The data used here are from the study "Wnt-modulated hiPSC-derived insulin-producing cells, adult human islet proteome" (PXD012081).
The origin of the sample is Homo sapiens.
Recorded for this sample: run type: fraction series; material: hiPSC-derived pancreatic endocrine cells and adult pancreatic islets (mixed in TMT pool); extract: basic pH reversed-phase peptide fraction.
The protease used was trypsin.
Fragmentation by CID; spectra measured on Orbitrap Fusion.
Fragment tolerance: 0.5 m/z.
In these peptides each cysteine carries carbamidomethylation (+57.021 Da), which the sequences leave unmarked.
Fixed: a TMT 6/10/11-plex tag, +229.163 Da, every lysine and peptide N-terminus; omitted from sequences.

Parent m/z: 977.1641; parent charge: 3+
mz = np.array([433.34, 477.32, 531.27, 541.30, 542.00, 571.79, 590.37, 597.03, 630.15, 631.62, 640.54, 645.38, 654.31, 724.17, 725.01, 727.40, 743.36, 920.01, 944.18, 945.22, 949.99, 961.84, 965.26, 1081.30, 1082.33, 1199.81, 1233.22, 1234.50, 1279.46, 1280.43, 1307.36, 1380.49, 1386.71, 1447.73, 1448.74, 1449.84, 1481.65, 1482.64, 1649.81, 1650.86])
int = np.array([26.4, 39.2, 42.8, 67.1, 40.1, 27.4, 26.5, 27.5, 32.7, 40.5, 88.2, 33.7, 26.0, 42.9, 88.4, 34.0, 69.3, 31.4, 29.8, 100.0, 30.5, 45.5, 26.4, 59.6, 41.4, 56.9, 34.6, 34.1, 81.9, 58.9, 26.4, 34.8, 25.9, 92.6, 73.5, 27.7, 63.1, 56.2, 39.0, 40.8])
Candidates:
1. EGDVLSNCEFTPAPTPQEHLTK isolated at M+1 [favoured]
2. EGDVLSN[+0.9840]CEFTPAPTPQEHLTK [outside chance]
Protein match: Tetratricopeptide repeat protein 27 (TTC27, Q6P3X3); Protein positions: 292-313; Protein's organism: Homo sapiens; Precursor neutral mass: 2928.470 Da (M+1 peak)
Fragment matches (top candidate):
477.32,y2+
590.37,y3+
727.40,y4+
1081.30,y7+
541.30,y7++
1279.46,y9+
640.54,y9++
1447.73,y11+
724.17,y11++
1199.81,y19++
531.27,b3+
630.15,b4+
743.36,b5+
944.18,b7+
1380.49,b10+
1481.65,b11+
1649.81,b13+
1082.33,y7+ isotope
1280.43,y9+ isotope
1448.74,y11+ isotope
1482.64,b11+ isotope
1650.86,b13+ isotope